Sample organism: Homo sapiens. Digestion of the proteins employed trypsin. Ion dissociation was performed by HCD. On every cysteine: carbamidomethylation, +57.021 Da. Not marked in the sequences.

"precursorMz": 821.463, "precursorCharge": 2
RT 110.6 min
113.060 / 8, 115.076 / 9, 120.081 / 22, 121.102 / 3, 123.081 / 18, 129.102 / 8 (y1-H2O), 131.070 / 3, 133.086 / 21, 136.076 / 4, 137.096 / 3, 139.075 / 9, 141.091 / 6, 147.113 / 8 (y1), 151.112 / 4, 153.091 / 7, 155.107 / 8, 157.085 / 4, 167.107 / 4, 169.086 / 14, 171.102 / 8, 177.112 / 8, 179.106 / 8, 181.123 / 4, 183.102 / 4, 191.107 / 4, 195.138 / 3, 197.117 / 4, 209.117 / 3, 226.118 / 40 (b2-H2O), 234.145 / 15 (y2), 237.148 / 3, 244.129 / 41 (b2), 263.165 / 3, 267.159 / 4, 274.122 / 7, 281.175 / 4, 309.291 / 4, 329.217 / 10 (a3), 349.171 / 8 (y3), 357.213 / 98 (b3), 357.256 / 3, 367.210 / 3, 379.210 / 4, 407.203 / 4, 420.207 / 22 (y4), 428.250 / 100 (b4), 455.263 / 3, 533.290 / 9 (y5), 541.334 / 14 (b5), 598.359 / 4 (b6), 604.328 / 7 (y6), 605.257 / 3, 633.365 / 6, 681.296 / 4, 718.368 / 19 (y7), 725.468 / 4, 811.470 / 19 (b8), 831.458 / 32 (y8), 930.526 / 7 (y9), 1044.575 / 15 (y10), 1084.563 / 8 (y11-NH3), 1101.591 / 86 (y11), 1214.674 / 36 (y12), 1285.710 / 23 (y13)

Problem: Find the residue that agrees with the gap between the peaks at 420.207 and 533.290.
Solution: A gap of 113.083 fits leucine or isoleucine (L/I), residue mass 113.084.

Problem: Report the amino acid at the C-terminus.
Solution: K (lysine).

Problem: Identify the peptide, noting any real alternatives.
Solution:
1. (carb)-SLLALGNVINALADSK, high

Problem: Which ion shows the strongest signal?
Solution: The ion b4 accounts for m/z 428.250: the first 4 residues (SLLA), charge 1+.

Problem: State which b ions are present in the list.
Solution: b2, b3, b4, b5, b6 and b8.